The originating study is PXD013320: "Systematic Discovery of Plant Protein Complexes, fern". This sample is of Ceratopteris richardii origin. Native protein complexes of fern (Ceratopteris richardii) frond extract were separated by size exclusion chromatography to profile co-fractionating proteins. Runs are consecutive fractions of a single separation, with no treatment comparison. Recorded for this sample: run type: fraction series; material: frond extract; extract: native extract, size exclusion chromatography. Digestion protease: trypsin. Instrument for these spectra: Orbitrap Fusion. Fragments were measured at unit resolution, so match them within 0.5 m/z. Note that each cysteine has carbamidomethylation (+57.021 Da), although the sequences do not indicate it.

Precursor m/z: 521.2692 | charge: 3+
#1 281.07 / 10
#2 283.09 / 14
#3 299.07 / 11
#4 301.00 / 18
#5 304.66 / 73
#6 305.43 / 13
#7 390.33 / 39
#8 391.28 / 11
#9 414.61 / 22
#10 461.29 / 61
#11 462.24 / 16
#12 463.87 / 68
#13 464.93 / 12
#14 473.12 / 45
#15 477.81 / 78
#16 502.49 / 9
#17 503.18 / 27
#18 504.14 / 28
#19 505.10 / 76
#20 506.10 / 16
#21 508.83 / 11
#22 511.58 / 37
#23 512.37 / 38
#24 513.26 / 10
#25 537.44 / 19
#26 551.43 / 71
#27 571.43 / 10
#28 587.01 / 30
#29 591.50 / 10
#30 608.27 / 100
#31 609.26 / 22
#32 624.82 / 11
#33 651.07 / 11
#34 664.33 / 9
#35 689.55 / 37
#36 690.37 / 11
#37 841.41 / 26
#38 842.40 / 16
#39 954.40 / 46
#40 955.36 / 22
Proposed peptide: AIWHFEGIFAQSR
Confidence: 0.99
Other candidates: nothing close
Formula: C74H104N20O18; Precursor mass error: +1.3 ppm; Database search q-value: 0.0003; Precursor neutral mass: 1560.786 Da; Order not shown by the fragments: A1-I2, W3-G7, S12-R13
Assignments: 304.66 is y5²⁺; 390.33 is y3; 391.28 is y3 M+1; 461.29 is y4; 462.24 is y4 M+1; 477.81 is b8²⁺; 551.43 is b9²⁺; 587.01 is b10²⁺; 608.27 is y5; 609.26 is y5 M+1; 651.07 is b11²⁺; 689.55 is y11²⁺; 841.41 is b7; 842.40 is b7 M+1; 954.40 is b8; 955.36 is b8 M+1